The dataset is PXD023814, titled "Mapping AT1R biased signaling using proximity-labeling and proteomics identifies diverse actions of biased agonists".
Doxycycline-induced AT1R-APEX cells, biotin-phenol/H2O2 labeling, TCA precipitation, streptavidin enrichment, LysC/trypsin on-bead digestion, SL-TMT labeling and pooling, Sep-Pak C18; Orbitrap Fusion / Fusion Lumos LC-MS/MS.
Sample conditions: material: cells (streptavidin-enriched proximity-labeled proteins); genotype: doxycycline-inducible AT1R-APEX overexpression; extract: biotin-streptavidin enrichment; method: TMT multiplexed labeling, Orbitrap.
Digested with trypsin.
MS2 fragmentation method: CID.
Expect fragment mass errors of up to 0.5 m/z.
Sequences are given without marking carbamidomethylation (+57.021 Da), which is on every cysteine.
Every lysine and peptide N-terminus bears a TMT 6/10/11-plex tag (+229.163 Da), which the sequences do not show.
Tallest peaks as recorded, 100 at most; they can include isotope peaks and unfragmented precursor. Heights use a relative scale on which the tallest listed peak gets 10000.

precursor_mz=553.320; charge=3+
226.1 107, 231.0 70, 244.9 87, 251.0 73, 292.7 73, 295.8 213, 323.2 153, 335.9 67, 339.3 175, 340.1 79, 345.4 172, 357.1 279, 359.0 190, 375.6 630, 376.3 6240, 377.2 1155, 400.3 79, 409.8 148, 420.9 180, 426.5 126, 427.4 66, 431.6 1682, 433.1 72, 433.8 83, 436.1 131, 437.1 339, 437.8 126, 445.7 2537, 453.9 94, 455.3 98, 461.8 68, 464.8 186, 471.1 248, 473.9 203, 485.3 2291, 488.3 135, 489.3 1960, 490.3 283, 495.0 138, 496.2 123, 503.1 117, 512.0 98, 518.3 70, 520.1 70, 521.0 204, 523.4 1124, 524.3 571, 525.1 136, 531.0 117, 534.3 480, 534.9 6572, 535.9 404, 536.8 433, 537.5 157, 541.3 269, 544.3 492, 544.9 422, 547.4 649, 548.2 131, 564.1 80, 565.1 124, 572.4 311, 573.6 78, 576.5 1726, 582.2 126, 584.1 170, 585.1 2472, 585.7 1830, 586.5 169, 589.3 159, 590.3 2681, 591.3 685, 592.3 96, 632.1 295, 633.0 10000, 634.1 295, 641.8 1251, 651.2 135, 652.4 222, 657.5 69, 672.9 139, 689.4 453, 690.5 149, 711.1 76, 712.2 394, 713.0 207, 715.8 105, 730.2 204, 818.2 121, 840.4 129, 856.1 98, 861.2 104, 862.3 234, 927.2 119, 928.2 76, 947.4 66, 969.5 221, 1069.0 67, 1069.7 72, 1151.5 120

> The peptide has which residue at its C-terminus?
Lysine, symbol K.

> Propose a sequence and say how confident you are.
{"EPGAGAQEVTLK": 0.99}

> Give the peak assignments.
b11-H2O++ 633.0 | b9++ 534.9 | y1+ 376.3 | y3+ 590.3 | b10++ 585.1 | b8++ or a3+ 485.3 | y2+ 489.3 | b10-H2O++ 576.5 | y1+ 13C 377.2 | y3+ 13C 591.3 | p-H2O+++ 547.4 | y4+ 689.4 | b6+ 712.2 | y3-H2O+ 572.4 | y2+ 13C 490.3 | b8+ 969.5 | y3++ 295.8 | b6+ 13C 713.0 | y6++ 473.9 | y4+ 13C 690.5

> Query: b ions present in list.
b6, b8, b9 and b10.

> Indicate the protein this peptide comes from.
Protein FAM171A1 (FAM171A1, Q5VUB5), residues 26 to 37.

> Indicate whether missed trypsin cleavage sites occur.
No missed cleavages.